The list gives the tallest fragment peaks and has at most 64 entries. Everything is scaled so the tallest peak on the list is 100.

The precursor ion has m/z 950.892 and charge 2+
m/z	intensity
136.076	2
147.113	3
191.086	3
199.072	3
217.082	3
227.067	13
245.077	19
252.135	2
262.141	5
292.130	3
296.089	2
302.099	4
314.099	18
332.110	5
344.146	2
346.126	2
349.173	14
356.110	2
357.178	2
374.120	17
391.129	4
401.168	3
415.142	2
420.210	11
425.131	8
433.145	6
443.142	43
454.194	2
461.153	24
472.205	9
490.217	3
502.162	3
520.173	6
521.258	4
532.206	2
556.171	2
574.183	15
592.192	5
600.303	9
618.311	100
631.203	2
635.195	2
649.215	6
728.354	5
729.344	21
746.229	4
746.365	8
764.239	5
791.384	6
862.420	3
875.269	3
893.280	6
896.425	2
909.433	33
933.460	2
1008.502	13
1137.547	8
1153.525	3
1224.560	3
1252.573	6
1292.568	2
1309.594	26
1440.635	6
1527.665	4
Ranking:
1. (+42.01)-SDESMGDEVYQPTASDK: confident
PTMs: acetylation on the N-terminus
Molecular formula: C77H117N19O35S
Cleavages seen: 15 of 16
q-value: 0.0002
Protein match: DUF5709 domain-containing protein (SRIMR7_36685, A0ABY3ZE97)
Species: Streptomyces rimosus
Neutral mass: 1899.769 Da
Stretches of unproven order: S1-D2
Peak identities:
136.076: Y immonium
147.113: y1
217.082: a2
227.067: b2-H2O
245.077: b2
262.141: y2
292.130: int(YQ)
302.099: int(GDE)
314.099: int(DES-H2O)
332.110: int(DES)
344.146: int(DEV)
346.126: a3
349.173: y3
356.110: b3-H2O
357.178: int(PTAS)
374.120: b3
391.129: int(SMGD)
401.168: int(GDEV)
420.210: y4
443.142: b4-H2O
461.153: b4
472.205: int(PTASD)
521.258: y5
574.183: b5-H2O
592.192: b5
600.303: y6-H2O
618.311: y6
631.203: b6-H2O
649.215: b6
728.354: y7-H2O
729.344: y7-NH3
746.229: b7-H2O
746.365: y7
764.239: b7
875.269: b8-H2O
893.280: b8
909.433: y8
1008.502: y9
1137.547: y10
1252.573: y11
1292.568: y12-NH3
1309.594: y12
1440.635: y13
1527.665: y14

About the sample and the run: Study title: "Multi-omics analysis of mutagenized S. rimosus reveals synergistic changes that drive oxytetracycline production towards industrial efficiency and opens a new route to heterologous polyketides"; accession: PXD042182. Sample origin: Streptomyces rimosus subsp. rimosus. Digestion was done with trypsin. For these measurements the instrument was Q Exactive HF. Processing: isotope clusters collapsed and converted to charge 1; other peaks left as measured.